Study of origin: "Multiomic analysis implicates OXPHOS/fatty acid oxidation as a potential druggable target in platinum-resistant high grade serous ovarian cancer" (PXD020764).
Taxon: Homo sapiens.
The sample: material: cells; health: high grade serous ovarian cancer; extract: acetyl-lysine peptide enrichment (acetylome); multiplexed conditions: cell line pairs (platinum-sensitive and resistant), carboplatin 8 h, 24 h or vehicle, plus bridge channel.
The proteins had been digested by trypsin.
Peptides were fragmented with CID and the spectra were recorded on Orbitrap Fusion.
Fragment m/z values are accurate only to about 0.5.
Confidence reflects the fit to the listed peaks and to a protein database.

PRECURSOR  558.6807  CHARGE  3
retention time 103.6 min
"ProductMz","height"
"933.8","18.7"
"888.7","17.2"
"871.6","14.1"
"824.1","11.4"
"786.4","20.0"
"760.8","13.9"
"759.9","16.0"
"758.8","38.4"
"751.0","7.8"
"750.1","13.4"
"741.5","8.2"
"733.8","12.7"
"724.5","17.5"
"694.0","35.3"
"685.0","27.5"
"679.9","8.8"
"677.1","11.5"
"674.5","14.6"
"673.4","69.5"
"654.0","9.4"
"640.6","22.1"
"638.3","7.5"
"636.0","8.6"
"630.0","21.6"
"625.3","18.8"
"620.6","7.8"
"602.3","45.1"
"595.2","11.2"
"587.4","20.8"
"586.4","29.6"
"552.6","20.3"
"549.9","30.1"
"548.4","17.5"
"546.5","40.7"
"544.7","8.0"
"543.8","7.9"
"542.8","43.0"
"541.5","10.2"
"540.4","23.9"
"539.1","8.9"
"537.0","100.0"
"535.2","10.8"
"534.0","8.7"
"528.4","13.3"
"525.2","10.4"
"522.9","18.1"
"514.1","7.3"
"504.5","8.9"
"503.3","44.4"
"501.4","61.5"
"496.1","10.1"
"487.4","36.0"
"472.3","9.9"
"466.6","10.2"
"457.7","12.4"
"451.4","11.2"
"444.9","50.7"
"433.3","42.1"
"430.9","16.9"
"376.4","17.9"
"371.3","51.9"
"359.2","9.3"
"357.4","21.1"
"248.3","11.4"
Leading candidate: (+229.16)-RILEFIAVSQLR
Conf.: 0.99
PTMs: a TMT 6/10/11-plex tag on the N-terminus
Formula: C74[13C]4H133N20[15N]O19
Monoisotopic mass: 1673.0191 Da
Mass error: +0.7 ppm
Bond coverage: 7 of 11
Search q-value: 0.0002
Organism: Homo sapiens
Precursor neutral mass: 1673.020 Da
Ion assignments:
m/z 371.3: b4++
m/z 444.9: b5++
m/z 501.4: b6++
m/z 503.3: y4
m/z 504.5: y4 13C
m/z 537.0: b7++
m/z 586.4: b8++
m/z 602.3: y5
m/z 630.0: b9++
m/z 673.4: y6
m/z 674.5: y6 13C
m/z 694.0: b10++
m/z 724.5: b4-NH3
m/z 741.5: b4
m/z 786.4: y7
m/z 871.6: b5-NH3